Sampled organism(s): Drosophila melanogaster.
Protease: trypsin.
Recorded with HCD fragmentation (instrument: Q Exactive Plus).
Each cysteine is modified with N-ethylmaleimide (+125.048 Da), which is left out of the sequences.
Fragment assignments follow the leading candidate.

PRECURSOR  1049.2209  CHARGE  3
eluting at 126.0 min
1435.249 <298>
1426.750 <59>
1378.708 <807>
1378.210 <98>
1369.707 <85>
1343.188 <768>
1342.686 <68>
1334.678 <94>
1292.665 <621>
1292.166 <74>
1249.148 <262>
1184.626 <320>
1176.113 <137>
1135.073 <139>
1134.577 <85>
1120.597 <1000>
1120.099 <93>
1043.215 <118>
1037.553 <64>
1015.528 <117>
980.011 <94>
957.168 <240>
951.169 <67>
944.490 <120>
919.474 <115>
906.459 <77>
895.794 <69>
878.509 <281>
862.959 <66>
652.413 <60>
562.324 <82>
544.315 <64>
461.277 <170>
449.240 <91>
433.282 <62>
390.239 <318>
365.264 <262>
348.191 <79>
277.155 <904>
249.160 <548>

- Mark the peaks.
  249.16 (a2), 277.16 (b2), 365.26 (y3), 390.24 (b3), 433.28 (a4), 461.28 (b4), 544.32 (b5-H2O), 562.32 (b5), 652.41 (y6), 862.96 (b15 2+), 878.51 (y8), 906.46 (b8), 919.47 (y24 3+), 944.49 (y15 2+), 957.17 (y25 3+), 980.01 (y16 2+), 1015.53 (y17 2+), 1043.22 (precursor-H2O 3+), 1120.60 (y19 2+), 1134.58 (b19 2+), 1135.07 (b19 2+ isotope), 1176.11 (y20-NH3 2+), 1184.63 (y20 2+), 1249.15 (y21 2+), 1292.67 (y22 2+), 1334.68 (y23-NH3 2+), 1343.19 (y23 2+), 1369.71 (y24-H2O 2+), 1378.71 (y24 2+), 1435.25 (y25 2+)

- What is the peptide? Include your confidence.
    YLIATSEQPIAAYHR[Label:13C(6)15N(4)]DEWLPESSLPIK[Label:13C(6)15N(2)] [0.99]